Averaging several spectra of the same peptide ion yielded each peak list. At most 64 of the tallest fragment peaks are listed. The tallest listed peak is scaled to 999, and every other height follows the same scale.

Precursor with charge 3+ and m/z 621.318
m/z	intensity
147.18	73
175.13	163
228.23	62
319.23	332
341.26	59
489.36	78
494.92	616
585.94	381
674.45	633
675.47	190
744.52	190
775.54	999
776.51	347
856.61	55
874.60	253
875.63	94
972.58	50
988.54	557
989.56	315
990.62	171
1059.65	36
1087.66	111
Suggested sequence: HHEILNEDVTLIESGR
Assignment confidence: 90%
Modified residues: none
Calculated monoisotopic mass: 1860.9330 Da
Intensity explained: 87%
Cleavages seen: 6 of 15
Residues whose order the peaks leave open: H1-N6, E7-D8, L11-E13, S14-G15
Matched peaks: 175.13 = y1, 319.23 = y3, 489.36 = a4, 494.92 = b8^2+, 585.94 = b10-H2O^2+, 674.45 = y6, 675.47 = y6 isotope, 744.52 = b6, 775.54 = y7, 776.51 = y7 isotope, 874.60 = y8, 875.63 = y8 isotope, 972.58 = y9-NH3, 988.54 = b8, 1059.65 = a9, 1087.66 = b9

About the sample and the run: The sample was sourced from Zea mays. Peptides were fragmented with HCD. Fragments were measured at unit resolution, so match them within 0.5 m/z.